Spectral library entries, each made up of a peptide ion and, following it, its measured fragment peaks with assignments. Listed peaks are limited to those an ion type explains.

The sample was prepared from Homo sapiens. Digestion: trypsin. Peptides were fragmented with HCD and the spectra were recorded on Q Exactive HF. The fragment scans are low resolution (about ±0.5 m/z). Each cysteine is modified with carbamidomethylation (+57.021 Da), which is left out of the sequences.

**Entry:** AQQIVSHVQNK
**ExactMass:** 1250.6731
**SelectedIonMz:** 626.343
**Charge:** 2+
# Peak m/z  abundance (%)  label
129.11  45  y1-H2O
183.16  50  b2-NH3
200.16  100  b2
261.11  28  y2
311.24  26  b3-NH3
313.17  38  y5(2+)
328.15  77  b3
371.23  25  y3-H2O
389.27  37  y3
441.21  23  b4
488.33  33  y4
609.28  27  b6-H2O
712.42  66  y6
811.43  82  y7
924.57  42  y8
1052.57  44  y9
$$$$
How sure: high, 99%